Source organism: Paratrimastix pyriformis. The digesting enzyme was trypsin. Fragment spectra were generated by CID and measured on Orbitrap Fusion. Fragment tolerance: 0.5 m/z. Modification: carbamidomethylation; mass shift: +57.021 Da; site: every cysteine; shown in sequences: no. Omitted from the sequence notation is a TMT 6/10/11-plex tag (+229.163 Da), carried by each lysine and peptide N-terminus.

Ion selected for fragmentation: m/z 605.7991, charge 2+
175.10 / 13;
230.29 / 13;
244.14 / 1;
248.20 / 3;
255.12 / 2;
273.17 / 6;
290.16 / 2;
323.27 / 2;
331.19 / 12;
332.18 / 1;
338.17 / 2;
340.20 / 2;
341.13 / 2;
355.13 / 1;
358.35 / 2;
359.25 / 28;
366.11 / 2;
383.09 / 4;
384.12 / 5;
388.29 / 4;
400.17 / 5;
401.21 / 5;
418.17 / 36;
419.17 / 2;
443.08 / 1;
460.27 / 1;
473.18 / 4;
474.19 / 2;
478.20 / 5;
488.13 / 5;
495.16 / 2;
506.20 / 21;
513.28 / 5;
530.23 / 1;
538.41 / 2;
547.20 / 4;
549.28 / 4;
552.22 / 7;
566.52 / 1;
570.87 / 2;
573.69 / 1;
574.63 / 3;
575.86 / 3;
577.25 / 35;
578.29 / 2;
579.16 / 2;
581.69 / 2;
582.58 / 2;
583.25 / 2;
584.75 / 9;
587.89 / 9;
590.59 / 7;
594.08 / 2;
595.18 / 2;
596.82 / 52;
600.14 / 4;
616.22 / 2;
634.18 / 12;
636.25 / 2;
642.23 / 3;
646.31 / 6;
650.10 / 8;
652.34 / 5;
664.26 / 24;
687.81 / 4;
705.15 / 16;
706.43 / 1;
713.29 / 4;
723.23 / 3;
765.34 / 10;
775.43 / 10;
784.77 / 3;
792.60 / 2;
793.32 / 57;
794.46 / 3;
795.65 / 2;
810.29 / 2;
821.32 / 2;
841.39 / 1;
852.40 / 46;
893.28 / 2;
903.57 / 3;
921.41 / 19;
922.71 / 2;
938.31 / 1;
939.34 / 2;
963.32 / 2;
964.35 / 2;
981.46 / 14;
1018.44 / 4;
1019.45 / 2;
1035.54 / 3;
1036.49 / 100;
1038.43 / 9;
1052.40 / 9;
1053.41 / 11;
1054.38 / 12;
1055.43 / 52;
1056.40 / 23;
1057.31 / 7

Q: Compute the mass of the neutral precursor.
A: It comes to 1209.584 Da, via (m/z − 1.00728) × 2.

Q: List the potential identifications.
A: EFASEQDR
ID confidence: 99%
Alternatives: n/a

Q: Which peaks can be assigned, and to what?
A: y1+ (175.10) | y2+ (290.16) | a1+ (331.19) | b1+ (359.25) | y3-H2O+ (400.17) | y3-NH3+ (401.21) | y3+ (418.17) | y3+ isotope (419.17) | a2+ (478.20) | b2-H2O+ (488.13) | b2+ (506.20) | y4+ (547.20) | a3+ (549.28) | b3+ (577.25) | b3+ isotope (578.29) | precursor-H2O++ (596.82) | y5+ (634.18) | b4-H2O+ (646.31) | b4+ (664.26) | y6+ (705.15) | a5+ (765.34) | b5-H2O+ (775.43) | b5+ (793.32) | b5+ isotope (794.46) | y7+ (852.40) | b6+ (921.41) | b7-H2O+ (1018.44) | b7+ (1036.49)

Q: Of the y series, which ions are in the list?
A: y1, y2, y3, y4, y5, y6 and y7.

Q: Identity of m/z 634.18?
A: It is y5+ at m/z 634.18: the last 5 residues (SEQDR), charge 1+.